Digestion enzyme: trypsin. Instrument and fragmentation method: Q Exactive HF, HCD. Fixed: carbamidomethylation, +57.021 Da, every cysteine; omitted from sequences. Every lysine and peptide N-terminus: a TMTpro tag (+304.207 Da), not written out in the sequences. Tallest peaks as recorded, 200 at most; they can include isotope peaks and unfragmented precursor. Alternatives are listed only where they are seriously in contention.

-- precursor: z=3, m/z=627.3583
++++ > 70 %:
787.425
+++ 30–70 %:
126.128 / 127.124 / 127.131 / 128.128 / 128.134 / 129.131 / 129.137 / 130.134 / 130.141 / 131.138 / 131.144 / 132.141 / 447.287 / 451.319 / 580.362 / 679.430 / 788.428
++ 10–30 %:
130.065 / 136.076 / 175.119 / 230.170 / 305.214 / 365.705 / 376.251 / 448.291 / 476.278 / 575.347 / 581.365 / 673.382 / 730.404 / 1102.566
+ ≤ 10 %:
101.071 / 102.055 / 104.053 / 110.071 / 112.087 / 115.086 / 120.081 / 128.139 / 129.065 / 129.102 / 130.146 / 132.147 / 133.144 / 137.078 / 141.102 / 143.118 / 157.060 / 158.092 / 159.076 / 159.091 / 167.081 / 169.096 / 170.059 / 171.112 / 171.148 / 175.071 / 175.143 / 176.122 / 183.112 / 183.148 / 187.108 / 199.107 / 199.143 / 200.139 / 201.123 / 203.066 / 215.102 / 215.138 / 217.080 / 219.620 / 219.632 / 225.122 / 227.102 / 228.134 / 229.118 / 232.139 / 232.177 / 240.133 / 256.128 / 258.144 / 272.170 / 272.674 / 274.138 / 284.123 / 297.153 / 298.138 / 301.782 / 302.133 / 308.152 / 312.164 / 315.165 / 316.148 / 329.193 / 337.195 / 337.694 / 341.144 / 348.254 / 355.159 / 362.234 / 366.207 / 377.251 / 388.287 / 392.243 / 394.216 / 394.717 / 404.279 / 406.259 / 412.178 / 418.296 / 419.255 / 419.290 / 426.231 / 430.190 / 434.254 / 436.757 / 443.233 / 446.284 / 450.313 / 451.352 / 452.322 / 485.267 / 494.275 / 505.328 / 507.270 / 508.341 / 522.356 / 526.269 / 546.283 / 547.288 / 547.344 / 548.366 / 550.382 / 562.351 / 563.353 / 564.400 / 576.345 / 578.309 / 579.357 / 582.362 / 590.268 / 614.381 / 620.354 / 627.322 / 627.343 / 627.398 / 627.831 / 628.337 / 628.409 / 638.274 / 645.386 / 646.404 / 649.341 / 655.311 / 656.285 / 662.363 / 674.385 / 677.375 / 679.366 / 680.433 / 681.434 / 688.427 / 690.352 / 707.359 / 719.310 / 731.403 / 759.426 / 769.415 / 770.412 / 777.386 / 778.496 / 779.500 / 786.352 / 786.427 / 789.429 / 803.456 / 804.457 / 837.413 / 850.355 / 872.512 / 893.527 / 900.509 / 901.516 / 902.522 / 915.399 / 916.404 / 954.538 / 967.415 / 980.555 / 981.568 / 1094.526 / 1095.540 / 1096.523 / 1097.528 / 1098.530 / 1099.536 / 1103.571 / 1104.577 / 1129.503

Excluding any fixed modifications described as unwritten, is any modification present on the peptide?
Modifications to report: none.

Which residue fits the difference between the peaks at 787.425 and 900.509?
Observed 113.084, residue mass 113.084, matched to leucine or isoleucine (L/I).

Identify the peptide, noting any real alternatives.
AAPEGGISDVVEK [99%]

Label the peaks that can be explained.
787.425 is b6, 451.319 is y1, 447.287 is b2, 580.362 is y2, 128.128 is reporter, 129.131 is reporter, 132.141 is reporter, 130.141 is reporter, 131.144 is reporter, 126.128 is reporter, 128.134 is reporter, 679.430 is y3, 127.131 is reporter, 130.134 is reporter, 129.137 is reporter, 131.138 is reporter, 127.124 is reporter, 788.428 is b6 M+1, 376.251 is b1, 673.382 is b4, 305.214 is tag ion, 1102.566 is b9, 730.404 is b5, 581.365 is y2 M+1, 448.291 is b2 M+1, 452.322 is y1 M+1, 680.433 is y3 M+1, 562.351 is y2-18, 1103.571 is b9 M+1, 102.055 is Imm-E, 187.108 is internal-DV-28, 900.509 is b7, 284.123 is internal-PEG, 769.415 is b6-18, 143.118 is internal-GI-28, 789.429 is b6 M+2, 227.102 is internal-PE, 778.496 is y4, 201.123 is internal-IS, 203.066 is internal-SD, 302.133 is internal-SDV, 674.385 is b4 M+1, 229.118 is internal-VE, 980.555 is y6, 872.512 is a7, 228.134 is internal-GGI, 215.102 is internal-DV, 183.112 is internal-IS-18, 171.112 is internal-GI, 731.403 is b5 M+1, 901.516 is b7 M+1, 645.386 is a4, 298.138 is internal-APE, 240.133 is internal-GIS-18, 341.144 is internal-PEGG, 893.527 is y5, 419.290 is a2, 377.251 is b1 M+1, 199.107 is internal-PE-28, 759.426 is a6, 348.254 is a1, 171.148 is internal-VV-28, 132.147 is reporter, 199.143 is internal-VV, 315.165 is internal-GGIS, 316.148 is internal-ISD, 355.159 is internal-APEG, 133.144 is reporter, 258.144 is internal-GIS, 902.522 is b7 M+2, 169.096 is internal-AP, 130.146 is reporter, 563.353 is y2-18 M+1, 681.434 is y3 M+2, 582.362 is y2 M+2, 779.500 is y4 M+1, 770.412 is b6-18 M+1, 128.139 is reporter, 1104.577 is b9 M+2, 175.071 is internal-SD-28, 141.102 is internal-AP-28

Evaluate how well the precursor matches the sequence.
The calculated value is m/z 627.3589, and the resulting error is -0.9 ppm.

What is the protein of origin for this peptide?
Calvin cycle protein CP12-2, chloroplastic (CP12-2, Q9LZP9), residues 54 to 66 (shared; other genes: 3).

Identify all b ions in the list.
b1, b2, b4, b5, b6, b7 and b9.

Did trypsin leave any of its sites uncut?
Count: 0.